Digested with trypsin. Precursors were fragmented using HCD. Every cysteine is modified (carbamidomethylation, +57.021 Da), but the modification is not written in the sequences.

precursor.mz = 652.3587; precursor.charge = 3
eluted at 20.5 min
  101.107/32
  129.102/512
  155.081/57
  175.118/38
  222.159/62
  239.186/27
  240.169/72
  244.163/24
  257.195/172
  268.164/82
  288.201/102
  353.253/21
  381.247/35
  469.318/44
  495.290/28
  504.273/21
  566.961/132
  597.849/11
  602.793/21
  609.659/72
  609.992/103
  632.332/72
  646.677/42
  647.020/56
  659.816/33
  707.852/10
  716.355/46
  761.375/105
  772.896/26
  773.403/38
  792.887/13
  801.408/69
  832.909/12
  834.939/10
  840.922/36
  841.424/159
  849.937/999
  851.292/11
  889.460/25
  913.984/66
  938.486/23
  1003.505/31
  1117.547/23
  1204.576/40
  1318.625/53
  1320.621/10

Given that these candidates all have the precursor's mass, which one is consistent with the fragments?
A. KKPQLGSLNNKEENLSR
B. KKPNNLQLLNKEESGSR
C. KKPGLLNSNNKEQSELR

Answer: C
The b and y ion matches total 6 for A, 6 for B and 20 for C.

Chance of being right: 0.99
Fragment ions: 175.118 [y_1], 288.201 [y_2], 504.273 [y_4], 632.332 [y_5], 761.375 [y_6], 889.460 [y_7], 1003.505 [y_8], 1117.547 [y_9], 1204.576 [y_10], 602.793 [y_10^2], 1318.625 [y_11], 659.816 [y_11^2], 716.355 [y_12^2], 772.896 [y_13^2], 801.408 [y_14^2], 849.937 [y_15^2], 566.961 [y_15^3], 913.984 [y_16^2], 609.659 [y_16^3], 257.195 [b_2], 129.102 [b_2^2], 597.849 [b_11^2], 707.852 [y_12-17^2], 792.887 [y_14-17^2], 840.922 [y_15-18^2], 841.424 [y_15-17^2], 239.186 [b_2-18], 240.169 [b_2-17], 101.107 [a_1], 646.677 [prec-17^3], 155.081 [PG internal], 268.164 [PGL internal], 381.247 [PGLL internal], 495.290 [PGLLN internal], 609.992 [y_16^3 13C], 773.403 [y_13^2 13C]